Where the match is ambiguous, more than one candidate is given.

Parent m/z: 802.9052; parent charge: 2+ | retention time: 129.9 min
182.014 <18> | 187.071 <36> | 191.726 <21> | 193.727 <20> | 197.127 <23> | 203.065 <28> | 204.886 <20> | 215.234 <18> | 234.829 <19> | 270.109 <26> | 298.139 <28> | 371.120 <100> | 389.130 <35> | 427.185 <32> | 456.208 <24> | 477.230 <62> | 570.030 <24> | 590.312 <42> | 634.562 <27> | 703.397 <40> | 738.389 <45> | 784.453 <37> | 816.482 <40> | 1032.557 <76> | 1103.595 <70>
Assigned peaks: 477.230 -> y4; 590.312 -> y5; 703.397 -> y6; 816.482 -> y7; 1032.557 -> y9; 1103.595 -> y10; 187.071 -> b2; 389.130 -> b4; 371.120 -> b4-H2O; 203.065 -> DS internal
Best match: ADDSIASELLLNSEK
Confidence in the match: confident
Alternative assignments: none found
Formula: C67H113N17O28
Monoisotopic mass: 1603.7941 Da
Backbone bonds with an ion: 8 of 14
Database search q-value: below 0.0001
Source protein: Isochorismate synthase MenF (menF, Q8KBE9)
Residues: 319-333
Taxon: Chlorobaculum tepidum
Precursor neutral mass: 1603.796 Da
Order not shown by the fragments: A1-D2, D3-S4, S7-E8, N12-K15

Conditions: The material is from Chlorobaculum tepidum TLS. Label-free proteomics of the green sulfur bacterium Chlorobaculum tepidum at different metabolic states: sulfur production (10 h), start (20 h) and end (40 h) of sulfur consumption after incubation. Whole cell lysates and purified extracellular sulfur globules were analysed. Recorded for this sample: material: whole cell lysate; time: 40 hours post incubation. Proteolytic enzyme: trypsin. Fragment ions were generated by HCD.